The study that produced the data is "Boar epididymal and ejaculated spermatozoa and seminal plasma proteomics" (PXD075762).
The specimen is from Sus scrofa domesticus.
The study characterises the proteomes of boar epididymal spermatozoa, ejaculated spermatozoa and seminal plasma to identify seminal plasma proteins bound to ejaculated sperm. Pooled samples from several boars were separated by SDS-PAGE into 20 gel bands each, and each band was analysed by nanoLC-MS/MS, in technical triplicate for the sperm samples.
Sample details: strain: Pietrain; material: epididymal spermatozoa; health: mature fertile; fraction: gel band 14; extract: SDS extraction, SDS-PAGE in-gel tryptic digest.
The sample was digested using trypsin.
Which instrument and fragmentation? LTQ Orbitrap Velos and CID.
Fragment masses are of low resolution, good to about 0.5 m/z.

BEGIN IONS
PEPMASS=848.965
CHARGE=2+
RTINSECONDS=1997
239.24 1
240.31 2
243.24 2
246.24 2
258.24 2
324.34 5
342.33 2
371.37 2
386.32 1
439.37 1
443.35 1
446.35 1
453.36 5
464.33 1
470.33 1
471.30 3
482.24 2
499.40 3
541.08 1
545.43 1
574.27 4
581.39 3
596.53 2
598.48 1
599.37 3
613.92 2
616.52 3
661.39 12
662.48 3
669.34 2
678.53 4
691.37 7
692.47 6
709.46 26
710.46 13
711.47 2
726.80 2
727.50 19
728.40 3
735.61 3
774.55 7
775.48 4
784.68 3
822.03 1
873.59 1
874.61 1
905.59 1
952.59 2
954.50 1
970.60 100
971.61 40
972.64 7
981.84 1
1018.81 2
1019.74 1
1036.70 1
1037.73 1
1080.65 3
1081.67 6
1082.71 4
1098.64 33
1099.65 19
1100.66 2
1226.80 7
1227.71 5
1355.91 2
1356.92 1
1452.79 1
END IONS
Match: EVLEKQPVLSQAEAR
Match probability: 99%
Competing matches: none
Modifications: none | Calculated monoisotopic mass: 1695.9155 Da | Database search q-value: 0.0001 | Observed mass: 1695.915 Da
Ion assignments: 246.24 [y2], 574.27 [y5], 661.39 [y6], 774.55 [y7], 970.60 [y9], 1098.64 [y10], 1226.80 [y11], 678.53 [y12++], 784.68 [y14++], 471.30 [b4], 599.37 [b5], 727.50 [b6], 1036.70 [b9], 952.59 [y9-H2O], 1080.65 [y10-H2O], 1081.67 [y10-NH3], 324.34 [b3-H2O], 453.36 [b4-H2O], 581.39 [b5-H2O], 709.46 [b6-H2O], 662.48 [y6 isotope], 728.40 [b6 isotope], 775.48 [y7 isotope], 971.61 [y9 isotope], 1082.71 [y10-NH3 isotope], 1099.65 [y10 isotope], 1227.71 [y11 isotope]